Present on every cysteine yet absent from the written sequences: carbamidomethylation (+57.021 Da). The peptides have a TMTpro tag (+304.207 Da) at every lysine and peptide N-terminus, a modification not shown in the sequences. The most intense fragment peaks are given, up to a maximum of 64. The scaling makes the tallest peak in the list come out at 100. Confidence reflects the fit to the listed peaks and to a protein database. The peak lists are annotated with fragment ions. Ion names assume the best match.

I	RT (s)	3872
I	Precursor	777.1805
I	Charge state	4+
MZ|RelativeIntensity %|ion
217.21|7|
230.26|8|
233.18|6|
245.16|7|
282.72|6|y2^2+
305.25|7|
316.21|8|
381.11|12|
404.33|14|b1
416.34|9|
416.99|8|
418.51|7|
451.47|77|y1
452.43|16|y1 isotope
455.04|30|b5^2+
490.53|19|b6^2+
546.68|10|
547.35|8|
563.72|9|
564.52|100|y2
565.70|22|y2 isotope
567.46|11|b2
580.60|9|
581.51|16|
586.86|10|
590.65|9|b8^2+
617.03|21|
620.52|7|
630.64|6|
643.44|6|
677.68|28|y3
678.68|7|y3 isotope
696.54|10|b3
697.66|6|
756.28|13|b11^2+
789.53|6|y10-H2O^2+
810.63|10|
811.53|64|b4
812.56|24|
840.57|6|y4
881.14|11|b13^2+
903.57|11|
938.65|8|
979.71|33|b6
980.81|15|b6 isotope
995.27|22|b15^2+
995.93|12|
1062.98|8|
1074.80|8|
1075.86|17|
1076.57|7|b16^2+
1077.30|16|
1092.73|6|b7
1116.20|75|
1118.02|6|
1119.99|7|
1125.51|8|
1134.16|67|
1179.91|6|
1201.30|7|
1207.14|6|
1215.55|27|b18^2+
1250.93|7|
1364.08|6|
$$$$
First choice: VYEDPALSAIFLHNNYNYILK 0.99
Elemental formula: C134[13C]14H223N29[15N]4O39
Calculated mass: 3104.6832 Da
Share of listed intensity explained: 53%
Order not fixed by the main ion series: A9-F11, L12-H13

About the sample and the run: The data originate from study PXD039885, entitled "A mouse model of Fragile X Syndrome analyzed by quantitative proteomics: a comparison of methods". Sample from Mus musculus. Sample details: material: cerebellum; tmt mix: wild type and Fmr1 knockout. The protease here was trypsin. Setup: Orbitrap Eclipse, HCD. Expect fragment mass errors of up to 0.5 m/z.